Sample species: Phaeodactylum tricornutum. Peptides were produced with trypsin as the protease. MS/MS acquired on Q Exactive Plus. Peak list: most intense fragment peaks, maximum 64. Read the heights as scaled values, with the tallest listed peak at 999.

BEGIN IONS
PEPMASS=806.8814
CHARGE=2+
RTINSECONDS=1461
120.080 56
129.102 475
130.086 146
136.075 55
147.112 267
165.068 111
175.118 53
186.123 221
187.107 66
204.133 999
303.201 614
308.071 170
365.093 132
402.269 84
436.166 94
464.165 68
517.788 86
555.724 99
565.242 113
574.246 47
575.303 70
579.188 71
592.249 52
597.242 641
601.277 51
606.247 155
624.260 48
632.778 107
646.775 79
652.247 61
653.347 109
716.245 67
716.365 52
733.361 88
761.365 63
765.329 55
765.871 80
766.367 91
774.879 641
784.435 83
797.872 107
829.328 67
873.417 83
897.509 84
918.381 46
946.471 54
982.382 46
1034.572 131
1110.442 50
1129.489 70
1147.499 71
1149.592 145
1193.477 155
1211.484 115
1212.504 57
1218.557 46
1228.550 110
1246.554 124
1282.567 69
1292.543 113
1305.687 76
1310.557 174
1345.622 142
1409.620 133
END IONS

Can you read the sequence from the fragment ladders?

The precursor at m/z 806.8814, charge 2+, has a neutral mass of 1611.748 Da.

The y-ion series, read from the C-terminus, with a start of 19.018 (water plus a proton):
y1 147.112: +128.094 = K
y2 204.133: +57.021 = G
y3 303.201: +99.068 = V
y4 402.269: +99.068 = V
y? 784.435: +382.166 = an unread stretch
y? 897.509: +113.074 = L/I
y? 1034.572: +137.063 = H
y? 1149.592: +115.020 = D
y? 1305.687: +156.095 = possibly R, or G + V
What remains between the final y ion and the whole peptide (MH+)? 307.07 = possibly C(+57.02) + M(+15.99)

For the b series, read from the N-terminus and start from a proton (1.007):
b2 308.071: +307.064 = possibly C(+57.02) + M(+15.99)
b3 365.093: +57.022 = G
b4 464.165: +99.072 = V
b5 579.188: +115.023 = D
b6 716.245: +137.057 = H
b7 829.328: +113.083 = L/I
b8 982.382: +153.054 = H(+15.99)
b? 1110.442: +128.060 = possibly Q, or A + G
b? 1211.484: +101.042 = T
b? 1310.557: +99.073 = V
b? 1409.620: +99.063 = V
From the final b ion to the full peptide (MH+, water subtracted): 185.12 = possibly G + K

These singly charged ions give only part of the sequence: <gap 307.064>GVDHLH[Oxidation]<gap 128.060>TVVGK. L = Leu or Ile.

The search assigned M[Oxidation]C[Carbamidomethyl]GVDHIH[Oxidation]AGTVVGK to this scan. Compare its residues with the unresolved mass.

Gap 307.064 -> M[Oxidation]C[Carbamidomethyl] (307.066)
Gap 128.060 -> AG (128.059)
Total: 1611.750 Da calculated, 1611.748 Da from the precursor.

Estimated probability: 90%
Peaks accounted for:
129.102	y1-H2O
130.086	y1-NH3
147.112	y1
186.123	y2-H2O
187.107	y2-NH3
204.133	y2
303.201	y3
308.071	b2
365.093	b3
402.269	y4
436.166	a4
464.165	b4
517.788	y10 2+
555.724	b10 2+
575.303	y11 2+
579.188	b5
597.242	b11-H2O 2+
606.247	b11 2+
646.775	b12-H2O 2+
652.247	b6-CH4SO
653.347	y13 2+
716.245	b6
733.361	y14 2+
765.329	b7-CH4SO
774.879	precursor-CH4SO 2+
784.435	y8
797.872	precursor-H2O 2+
829.328	b7
897.509	y9
918.381	b8-CH4SO
982.382	b8
1034.572	y10
1110.442	b10
1149.592	y11
1193.477	b11-H2O
1211.484	b11
1246.554	b12-CH4SO
1282.567	a12
1292.543	b12-H2O
1305.687	y13
1310.557	b12
1345.622	b13-CH4SO
1409.620	b13